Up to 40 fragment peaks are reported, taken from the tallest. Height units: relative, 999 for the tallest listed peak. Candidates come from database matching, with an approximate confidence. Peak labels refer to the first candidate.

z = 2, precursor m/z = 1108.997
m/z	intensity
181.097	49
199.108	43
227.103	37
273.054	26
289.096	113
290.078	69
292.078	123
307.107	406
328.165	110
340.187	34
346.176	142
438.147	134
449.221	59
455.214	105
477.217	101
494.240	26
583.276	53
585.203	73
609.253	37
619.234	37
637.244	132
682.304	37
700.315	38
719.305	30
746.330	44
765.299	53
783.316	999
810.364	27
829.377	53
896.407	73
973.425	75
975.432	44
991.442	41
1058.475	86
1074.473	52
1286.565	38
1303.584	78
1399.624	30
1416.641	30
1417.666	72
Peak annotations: 307.107: y2 +C[Carbamidomethyl]Q; 438.147: y3 +M; 783.316: y6 +PTF; 896.407: y7 +I; 700.315: b7; 991.442: b9 +QY; 289.096: y2-H2O; 290.078: y2-NH3; 765.299: y6-H2O; 682.304: b7-H2O; 810.364: b8-H2O; 973.425: b9-H2O; 1074.473: b10-H2O; 1303.584: b12-H2O; 181.097: int. TP-H2O; 199.108: int. TP; 227.103: int. PE; 292.078: int. MC[Carbamidomethyl]; 328.165: int. PTF-H2O; 340.187: int. PEL; 346.176: int. PTF; 455.214: int. PELD; 477.217: int. PTFM; 583.276: int. PELDQ; 637.244: int. PTFMC[Carbamidomethyl]; 746.330: int. PELDQY
Likeliest peptide: SGTPELDQYTQTIPTFMC[Carbamidomethyl]Q
Confidence: very likely
Other possibilities: none
Modifications: carbamidomethylation on C18
Monoisotopic mass: 2215.9766 Da
Cleavages seen: 6 of 18
From protein: DUF7707 domain-containing protein (SMACR_04937, A0A8S8ZJC3)
Species: Sordaria macrospora
Termini: one end was not made by the enzyme
Residues whose order the peaks leave open: S1-D7, Q8-Y9, T10-T12, P14-F16, C18-Q19

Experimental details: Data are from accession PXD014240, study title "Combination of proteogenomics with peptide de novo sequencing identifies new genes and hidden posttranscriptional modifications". Species sampled: Sordaria macrospora. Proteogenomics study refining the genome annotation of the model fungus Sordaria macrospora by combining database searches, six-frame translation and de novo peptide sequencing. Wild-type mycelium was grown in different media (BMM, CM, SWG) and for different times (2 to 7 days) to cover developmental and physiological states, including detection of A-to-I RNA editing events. The sample: strain: R19027 (wild type); genotype: wild type; genome: PRJNA391581; material: mycelium; time: 7 days; medium: BMM liquid medium; method: trypsin digestion, pH 8. Proteolysis was carried out with trypsin.